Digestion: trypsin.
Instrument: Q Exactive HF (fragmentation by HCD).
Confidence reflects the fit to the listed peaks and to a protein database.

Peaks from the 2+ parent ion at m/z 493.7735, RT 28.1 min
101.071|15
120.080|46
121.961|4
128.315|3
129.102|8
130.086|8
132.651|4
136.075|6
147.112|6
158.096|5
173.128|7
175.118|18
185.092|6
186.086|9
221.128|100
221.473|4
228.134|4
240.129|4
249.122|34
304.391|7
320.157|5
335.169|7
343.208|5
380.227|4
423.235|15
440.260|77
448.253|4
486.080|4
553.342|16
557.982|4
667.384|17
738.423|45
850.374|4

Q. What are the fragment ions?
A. 175.118 [y(1) +R], 343.208 [y(3) +PA], 440.260 [y(4) +P], 553.342 [y(5) +L], 667.384 [y(6) +N], 738.423 [y(7) +A], 249.122 [b(2) +TF], 320.157 [b(3) +A], 423.235 [y(4)-NH3], 221.128 [a(2)], 186.086 [int AN], 228.134 [int NL], 120.080 [Imm-F]

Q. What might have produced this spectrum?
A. TFANLPPAR - high

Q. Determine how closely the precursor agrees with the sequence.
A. Calculation gives m/z 493.7745, hence an error of -2.1 ppm.

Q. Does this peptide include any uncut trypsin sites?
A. No missed sites.

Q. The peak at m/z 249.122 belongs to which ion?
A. The ion observed at m/z 249.122 is b(2). It represents the first 2 residues (TF), charge 1+.

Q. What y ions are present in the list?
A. y1, y3, y4, y5, y6 and y7.